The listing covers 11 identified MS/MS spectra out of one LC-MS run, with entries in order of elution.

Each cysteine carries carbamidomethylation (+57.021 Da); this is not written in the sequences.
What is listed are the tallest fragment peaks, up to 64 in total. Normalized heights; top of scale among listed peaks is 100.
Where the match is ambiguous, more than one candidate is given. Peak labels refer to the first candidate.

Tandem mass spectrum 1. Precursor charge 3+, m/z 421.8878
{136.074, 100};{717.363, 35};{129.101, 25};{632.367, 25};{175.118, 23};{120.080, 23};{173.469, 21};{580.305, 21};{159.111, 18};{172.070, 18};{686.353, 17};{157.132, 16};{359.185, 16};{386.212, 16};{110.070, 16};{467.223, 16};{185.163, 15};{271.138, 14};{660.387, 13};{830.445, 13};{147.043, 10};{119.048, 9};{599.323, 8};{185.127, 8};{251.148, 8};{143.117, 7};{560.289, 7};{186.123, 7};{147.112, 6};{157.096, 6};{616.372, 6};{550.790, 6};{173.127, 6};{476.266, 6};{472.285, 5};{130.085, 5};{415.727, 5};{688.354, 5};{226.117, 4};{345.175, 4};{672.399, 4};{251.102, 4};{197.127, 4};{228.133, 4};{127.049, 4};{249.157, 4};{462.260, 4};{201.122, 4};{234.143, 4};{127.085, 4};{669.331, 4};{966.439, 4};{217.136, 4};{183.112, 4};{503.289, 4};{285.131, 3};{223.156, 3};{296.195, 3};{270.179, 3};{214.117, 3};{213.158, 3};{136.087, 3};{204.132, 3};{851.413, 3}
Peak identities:
ion	m/z
Imm-H	110.070
Imm-Y	136.074
y1+	175.118
GNV internal	271.138
y5++	359.185
y6++	415.727
y3+	467.223
y9++	550.790
y4+	580.305
y5+	717.363
y6+	830.445
Putative peptide: YGNVIHLYER [near certain, 99%]
Modifications: none
Calculated mass: 1262.6408 Da
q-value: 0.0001
Precursor neutral mass: 1262.642 Da
Residues the ladder does not order: G2-V4, Y8-E9

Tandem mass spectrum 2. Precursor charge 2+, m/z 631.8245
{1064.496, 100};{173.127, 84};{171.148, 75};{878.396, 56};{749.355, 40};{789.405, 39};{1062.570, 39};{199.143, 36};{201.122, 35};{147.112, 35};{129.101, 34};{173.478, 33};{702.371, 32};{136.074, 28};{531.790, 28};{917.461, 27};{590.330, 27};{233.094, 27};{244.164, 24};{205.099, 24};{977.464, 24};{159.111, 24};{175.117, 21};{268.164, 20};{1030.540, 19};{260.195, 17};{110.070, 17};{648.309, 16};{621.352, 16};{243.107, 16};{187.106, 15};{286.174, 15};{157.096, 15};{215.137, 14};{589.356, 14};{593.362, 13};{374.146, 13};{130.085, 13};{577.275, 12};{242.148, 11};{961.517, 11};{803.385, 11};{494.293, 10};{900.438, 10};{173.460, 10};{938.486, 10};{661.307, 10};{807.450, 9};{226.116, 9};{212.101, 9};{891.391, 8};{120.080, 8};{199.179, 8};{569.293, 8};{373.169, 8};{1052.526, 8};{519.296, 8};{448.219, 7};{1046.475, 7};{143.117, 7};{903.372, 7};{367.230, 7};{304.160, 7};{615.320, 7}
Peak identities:
ion	m/z
a2+	171.148
y1+	175.117
b2+	199.143
b3-H2O+	268.164
b3+	286.174
b4-H2O+	367.230
y4+	577.275
y5+	648.309
y6+	749.355
y7+	878.396
y8+	977.464
y9+	1064.496
Putative peptide: VVSVETAECLR [near certain, 99%]
Modifications: only the fixed ones
Calculated mass: 1261.6336 Da
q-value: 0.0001
Precursor neutral mass: 1261.634 Da
Residues the ladder does not order: E8-L10

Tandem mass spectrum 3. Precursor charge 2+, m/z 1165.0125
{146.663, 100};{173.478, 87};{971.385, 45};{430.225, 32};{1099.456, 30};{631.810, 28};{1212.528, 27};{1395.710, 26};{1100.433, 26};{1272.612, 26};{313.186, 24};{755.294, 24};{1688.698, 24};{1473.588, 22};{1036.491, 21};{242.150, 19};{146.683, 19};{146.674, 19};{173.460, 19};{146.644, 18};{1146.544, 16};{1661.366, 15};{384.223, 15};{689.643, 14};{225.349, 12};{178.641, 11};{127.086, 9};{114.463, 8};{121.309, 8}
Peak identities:
ion	m/z
b2+	242.150
b3+	313.186
b4+	384.223
TLQS internal	430.225
y7+	971.385
y8+	1099.456
y9+	1212.528
y13+	1688.698
Putative peptide: LQAAQESQCTLQSECEQYR [very likely, 90%]
Modifications: only the fixed ones
Calculated mass: 2328.0111 Da
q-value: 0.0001
Precursor neutral mass: 2328.010 Da
Residues the ladder does not order: L1-Q2, Q5-E6, S7-T10, S13-R19

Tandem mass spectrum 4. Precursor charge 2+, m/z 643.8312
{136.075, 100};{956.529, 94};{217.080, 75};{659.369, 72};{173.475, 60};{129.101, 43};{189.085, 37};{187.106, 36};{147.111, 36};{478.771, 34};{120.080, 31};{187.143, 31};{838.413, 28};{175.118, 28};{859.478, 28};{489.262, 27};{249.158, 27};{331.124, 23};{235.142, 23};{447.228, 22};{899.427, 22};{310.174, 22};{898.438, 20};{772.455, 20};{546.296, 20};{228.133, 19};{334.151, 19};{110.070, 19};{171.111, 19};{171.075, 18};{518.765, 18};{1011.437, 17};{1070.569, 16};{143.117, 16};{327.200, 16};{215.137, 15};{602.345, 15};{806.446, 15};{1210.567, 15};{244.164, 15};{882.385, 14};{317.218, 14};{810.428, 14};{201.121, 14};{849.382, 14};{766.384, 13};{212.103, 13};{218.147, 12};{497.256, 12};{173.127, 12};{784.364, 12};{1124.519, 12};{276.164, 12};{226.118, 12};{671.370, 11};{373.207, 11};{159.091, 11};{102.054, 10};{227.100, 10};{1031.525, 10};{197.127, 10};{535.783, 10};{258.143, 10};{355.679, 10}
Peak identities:
ion	m/z
Imm-E	102.054
y1-H2O+	129.101
y1+	147.111
a2+	189.085
y2-NH3+	201.121
b2+	217.080
y2+	218.147
GIG internal	228.133
SLG internal	258.143
y3+	317.218
b3+	331.124
y10++	478.771
y5+	489.262
y11++	535.783
y6+	602.345
y7+	659.369
y8+	772.455
y9+	859.478
y10+	956.529
y11+	1070.569
Putative peptide: SENPSLGIGDVAK [near certain, 99%]
Modifications: none
Calculated mass: 1285.6514 Da
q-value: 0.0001
Precursor neutral mass: 1285.648 Da
Residues the ladder does not order: S1-E2, G9-D10

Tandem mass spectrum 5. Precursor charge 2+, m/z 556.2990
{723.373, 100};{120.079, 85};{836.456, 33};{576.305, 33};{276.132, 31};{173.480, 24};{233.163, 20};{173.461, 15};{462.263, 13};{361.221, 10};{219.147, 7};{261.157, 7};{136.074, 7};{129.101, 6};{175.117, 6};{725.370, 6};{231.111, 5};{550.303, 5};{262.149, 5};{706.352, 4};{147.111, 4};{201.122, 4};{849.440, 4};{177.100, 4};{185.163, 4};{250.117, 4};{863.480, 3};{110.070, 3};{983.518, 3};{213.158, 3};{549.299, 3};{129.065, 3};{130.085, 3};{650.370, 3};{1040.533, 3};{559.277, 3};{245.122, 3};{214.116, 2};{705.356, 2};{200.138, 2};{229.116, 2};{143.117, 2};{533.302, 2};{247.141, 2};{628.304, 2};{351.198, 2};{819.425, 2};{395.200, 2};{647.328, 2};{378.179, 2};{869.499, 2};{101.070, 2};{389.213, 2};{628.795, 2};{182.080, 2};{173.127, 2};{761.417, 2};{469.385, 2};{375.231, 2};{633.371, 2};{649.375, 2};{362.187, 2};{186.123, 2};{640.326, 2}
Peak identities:
ion	m/z
a2+	101.070
Imm-F	120.079
b2+	129.065
SI-CO internal	173.127
y1+	175.117
SI internal	201.122
FI-CO internal	233.163
y2-NH3+	245.122
FI internal	261.157
y2+	262.149
b3+	276.132
a4+	361.221
y6++	362.187
y3+	375.231
b4+	389.213
y4+	462.263
y5-NH3+	559.277
y5+	576.305
y6-H2O+	705.356
y6-NH3+	706.352
y6+	723.373
y7-NH3+	819.425
y7+	836.456
y8+	983.518
Putative peptide: AGFIFNSISR [near certain, 99%]
Modifications: none
Calculated mass: 1110.5822 Da
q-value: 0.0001
Precursor neutral mass: 1110.583 Da
Residues the ladder does not order: A1-G2

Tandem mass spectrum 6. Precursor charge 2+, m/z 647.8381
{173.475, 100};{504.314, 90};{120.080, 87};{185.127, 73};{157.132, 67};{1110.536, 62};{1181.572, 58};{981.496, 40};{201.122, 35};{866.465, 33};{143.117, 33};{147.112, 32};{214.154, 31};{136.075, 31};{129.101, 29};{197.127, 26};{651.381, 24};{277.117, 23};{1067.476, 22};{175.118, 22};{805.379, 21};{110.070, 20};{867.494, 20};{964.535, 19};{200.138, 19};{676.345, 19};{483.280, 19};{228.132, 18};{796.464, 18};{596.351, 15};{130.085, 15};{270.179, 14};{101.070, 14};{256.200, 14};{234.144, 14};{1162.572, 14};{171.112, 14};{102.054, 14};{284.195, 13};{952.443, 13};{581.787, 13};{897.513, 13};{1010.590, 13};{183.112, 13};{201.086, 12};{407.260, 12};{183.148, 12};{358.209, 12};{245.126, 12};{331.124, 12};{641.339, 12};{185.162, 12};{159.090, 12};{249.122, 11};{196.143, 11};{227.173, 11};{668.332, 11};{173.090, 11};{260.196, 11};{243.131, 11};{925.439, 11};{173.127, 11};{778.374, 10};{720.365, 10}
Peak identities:
ion	m/z
Imm-Q	101.070
Imm-E	102.054
Imm-F	120.080
y1-H2O+	129.101
y1-NH3+	130.085
y1+	147.112
a2+	157.132
b2+	185.127
y2+	260.196
DSQ internal	331.124
PFI internal	358.209
y3+	407.260
y4+	504.314
y5+	651.381
y7+	866.465
y8+	981.496
y9+	1110.536
y10+	1181.572
Putative peptide: IAEDSQFPFIK [near certain, 99%]
Modifications: none
Calculated mass: 1293.6605 Da
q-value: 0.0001
Precursor neutral mass: 1293.662 Da
Residues the ladder does not order: S5-Q6

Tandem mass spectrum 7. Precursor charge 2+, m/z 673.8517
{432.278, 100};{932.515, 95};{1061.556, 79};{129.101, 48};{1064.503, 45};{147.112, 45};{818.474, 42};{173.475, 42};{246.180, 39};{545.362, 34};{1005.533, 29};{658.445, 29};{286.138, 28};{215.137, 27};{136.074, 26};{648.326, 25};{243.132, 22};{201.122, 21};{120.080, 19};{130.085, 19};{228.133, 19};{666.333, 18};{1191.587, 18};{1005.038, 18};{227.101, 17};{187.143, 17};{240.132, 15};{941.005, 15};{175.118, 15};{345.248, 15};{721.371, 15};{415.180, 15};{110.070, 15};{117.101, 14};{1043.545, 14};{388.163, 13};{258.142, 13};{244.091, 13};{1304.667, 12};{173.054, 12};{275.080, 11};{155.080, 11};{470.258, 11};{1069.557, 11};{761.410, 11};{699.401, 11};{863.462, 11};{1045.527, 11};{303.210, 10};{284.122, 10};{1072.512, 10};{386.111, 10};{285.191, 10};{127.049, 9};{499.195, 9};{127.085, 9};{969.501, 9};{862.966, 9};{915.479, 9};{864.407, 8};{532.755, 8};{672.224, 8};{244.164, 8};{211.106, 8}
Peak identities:
ion	m/z
y1-H2O+	129.101
y1-NH3+	130.085
y1+	147.112
b2+	173.054
IS internal	201.122
IE-CO internal	215.137
IE internal	243.132
EN internal	244.091
y2+	246.180
a3+	258.142
NC internal	275.080
b3+	286.138
y3+	345.248
NCL internal	388.163
b4+	415.180
y4+	432.278
y5+	545.362
y6+	658.445
b6-NH3+	672.224
y7+	818.474
y8+	932.515
y9-H2O+	1043.545
y9+	1061.556
Putative peptide: GDIENCLISVVK [near certain, 99%]
Modifications: only the fixed ones
Calculated mass: 1345.6912 Da
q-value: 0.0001
Precursor neutral mass: 1345.689 Da
Residues the ladder does not order: G1-D2

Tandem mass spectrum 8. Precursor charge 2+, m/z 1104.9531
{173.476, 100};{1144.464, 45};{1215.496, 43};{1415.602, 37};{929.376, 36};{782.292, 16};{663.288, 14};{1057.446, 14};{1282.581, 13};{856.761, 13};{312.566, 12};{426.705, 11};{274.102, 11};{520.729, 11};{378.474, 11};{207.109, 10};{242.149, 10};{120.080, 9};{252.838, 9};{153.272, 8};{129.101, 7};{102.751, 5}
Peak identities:
ion	m/z
Imm-F	120.080
b3+	274.102
y8+	929.376
y9+	1057.446
y10+	1144.464
y11+	1215.496
y13+	1415.602
Putative peptide: SGEEDFESLASQFSDCSSAR [very likely, 90%]
Modifications: only the fixed ones
Calculated mass: 2207.8913 Da
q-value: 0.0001
Species: Labeo rohita
Precursor neutral mass: 2207.892 Da
Residues the ladder does not order: S1-E3, E4-E7, S8-L9, F13-R20

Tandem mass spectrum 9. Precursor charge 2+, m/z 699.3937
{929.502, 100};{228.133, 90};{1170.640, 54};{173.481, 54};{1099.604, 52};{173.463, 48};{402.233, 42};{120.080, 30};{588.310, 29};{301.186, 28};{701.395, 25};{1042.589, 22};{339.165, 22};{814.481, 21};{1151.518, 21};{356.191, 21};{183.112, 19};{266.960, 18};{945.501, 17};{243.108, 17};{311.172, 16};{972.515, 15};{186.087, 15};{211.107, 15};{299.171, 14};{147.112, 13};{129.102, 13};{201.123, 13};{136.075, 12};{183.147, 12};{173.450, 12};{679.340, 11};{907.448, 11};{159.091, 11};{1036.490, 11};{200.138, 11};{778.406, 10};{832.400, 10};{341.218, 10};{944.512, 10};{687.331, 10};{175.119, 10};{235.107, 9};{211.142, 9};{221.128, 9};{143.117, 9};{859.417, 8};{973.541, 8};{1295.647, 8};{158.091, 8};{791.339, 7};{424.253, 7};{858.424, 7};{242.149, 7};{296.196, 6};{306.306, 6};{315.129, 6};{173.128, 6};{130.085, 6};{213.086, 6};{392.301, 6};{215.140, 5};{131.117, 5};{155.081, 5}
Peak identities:
ion	m/z
y1-H2O+	129.102
y1-NH3+	130.085
y1+	147.112
GP internal	155.081
NA-CO internal	158.091
Imm-W	159.091
NA internal	186.087
a2+	200.138
b2-NH3+	211.107
b2+	228.133
AGI internal	242.149
NAG internal	243.108
b3+	299.171
y3+	301.186
b4-NH3+	339.165
b4+	356.191
y4+	402.233
y5+	588.310
y6+	701.395
y7+	814.481
y8+	929.502
y9+	1042.589
y10+	1099.604
y11+	1170.640
Putative peptide: LNAGIDILWTGPK [near certain, 99%]
Modifications: none
Calculated mass: 1396.7715 Da
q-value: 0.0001
Precursor neutral mass: 1396.773 Da
Residues the ladder does not order: L1-N2, G11-P12

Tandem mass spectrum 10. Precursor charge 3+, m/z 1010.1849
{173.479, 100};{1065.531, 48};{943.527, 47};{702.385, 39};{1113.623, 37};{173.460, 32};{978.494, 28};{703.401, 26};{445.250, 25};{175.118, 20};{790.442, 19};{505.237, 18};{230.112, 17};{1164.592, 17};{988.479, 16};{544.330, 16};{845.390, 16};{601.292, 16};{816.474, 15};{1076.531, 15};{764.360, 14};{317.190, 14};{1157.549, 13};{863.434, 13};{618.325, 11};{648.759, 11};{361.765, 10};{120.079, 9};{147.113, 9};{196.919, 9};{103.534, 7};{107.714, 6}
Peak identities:
ion	m/z
y1+	175.118
b2+	230.112
y3+	317.190
y4+	445.250
y7+	702.385
b8+	845.390
y9+	943.527
y11+	1113.623
Putative peptide: TQNTSLEAIVQNATSDNQGIQLSAVQAAR [very likely, 90%]
Modifications: none
Calculated mass: 3027.5221 Da
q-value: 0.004
Precursor neutral mass: 3027.533 Da
Residues the ladder does not order: T1-Q2, N3-A8, I9-Q18, G19-I20, Q21-L22, S23-V25
Looks chimeric with: QYNVIYVPVAGGASSMTQVSGMSTNTVLR (3+, m/z 1010.84): b4+ 505.237, b5+ 618.325, y6+ 703.401, y7+ 790.442, y9+ 978.494, y10+ 1065.531, y11+ 1164.592

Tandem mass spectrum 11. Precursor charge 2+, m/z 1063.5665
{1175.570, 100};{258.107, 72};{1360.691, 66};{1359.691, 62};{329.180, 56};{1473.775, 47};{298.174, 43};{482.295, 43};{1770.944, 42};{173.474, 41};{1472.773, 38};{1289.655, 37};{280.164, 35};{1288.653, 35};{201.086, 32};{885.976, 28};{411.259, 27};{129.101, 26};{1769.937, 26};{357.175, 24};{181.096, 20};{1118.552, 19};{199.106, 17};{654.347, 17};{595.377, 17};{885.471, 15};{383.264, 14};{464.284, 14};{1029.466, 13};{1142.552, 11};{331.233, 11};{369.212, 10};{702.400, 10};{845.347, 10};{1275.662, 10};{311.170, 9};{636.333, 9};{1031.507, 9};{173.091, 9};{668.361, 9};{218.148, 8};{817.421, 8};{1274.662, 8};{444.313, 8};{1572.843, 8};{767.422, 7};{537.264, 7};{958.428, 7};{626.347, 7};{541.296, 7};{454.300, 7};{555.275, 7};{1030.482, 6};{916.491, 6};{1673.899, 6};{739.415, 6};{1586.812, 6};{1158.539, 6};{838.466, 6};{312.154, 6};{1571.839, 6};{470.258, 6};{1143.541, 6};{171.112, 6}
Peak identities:
ion	m/z
y1-H2O+	129.101
IG internal	171.112
a2+	173.091
PT-H2O internal	181.096
PT internal	199.106
b2+	201.086
y2+	218.148
b3+	258.107
VPT-H2O internal	280.164
VPT internal	298.174
a4+	329.180
y3+	331.233
b4+	357.175
PTVI internal	411.259
y4+	444.313
PTVIA internal	482.295
b6-H2O+	537.264
b6+	555.275
PTVIAI internal	595.377
a7+	626.347
b7-H2O+	636.333
b7+	654.347
y6+	702.400
b8+	767.422
y7+	817.421
b9+	838.466
y17++	885.471
y17++ M+1	885.976
y8+	916.491
y9+	1031.507
y10+	1118.552
y11-NH3+	1158.539
y11+	1175.570
y12+	1288.653
y12+ M+1	1289.655
y13+	1359.691
y13+ M+1	1360.691
y14+	1472.773
y14+ M+1	1473.775
y15+	1571.839
y15+ M+1	1572.843
y17+	1769.937
y17+ M+1	1770.944
Putative peptide: AEGVPTVIAIGSDVDEEILAK [near certain, 99%]
Modifications: none
Calculated mass: 2125.1154 Da
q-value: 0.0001
Species: Labeo rohita
Precursor neutral mass: 2125.118 Da
Residues the ladder does not order: A1-E2, P5-T6, A20-K21

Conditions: The biological material was derived from Labeo rohita. The sample: material: intestine tissue; treatment: vehicle (PBS injection); time: 48 hours post infection. Digestion was done with trypsin. The fragmentation method was HCD, and the measurements were made on Orbitrap Fusion.